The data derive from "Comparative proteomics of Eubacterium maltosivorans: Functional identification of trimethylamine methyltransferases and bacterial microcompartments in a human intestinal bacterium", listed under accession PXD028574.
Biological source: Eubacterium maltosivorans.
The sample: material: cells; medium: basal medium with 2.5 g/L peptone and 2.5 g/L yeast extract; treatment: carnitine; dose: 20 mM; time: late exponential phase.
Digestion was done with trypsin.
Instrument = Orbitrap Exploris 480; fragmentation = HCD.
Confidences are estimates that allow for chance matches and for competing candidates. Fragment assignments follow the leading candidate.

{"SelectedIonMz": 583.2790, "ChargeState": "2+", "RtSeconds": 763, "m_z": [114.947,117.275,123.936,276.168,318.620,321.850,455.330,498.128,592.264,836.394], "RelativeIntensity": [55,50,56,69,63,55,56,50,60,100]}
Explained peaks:
y_2 +TR: 276.168
y_5 +NSD: 592.264
y_7 +MI: 836.394
Match: LSEMINSDTR (90%)
Mods: none | Elemental formula: C46H80N14O19S | Bond coverage: 3 of 9 | Organism: Eubacterium maltosivorans | Neutral mass: 1164.543 Da | Residues whose order the peaks leave open: L1-E3, M4-I5, N6-D8, T9-R10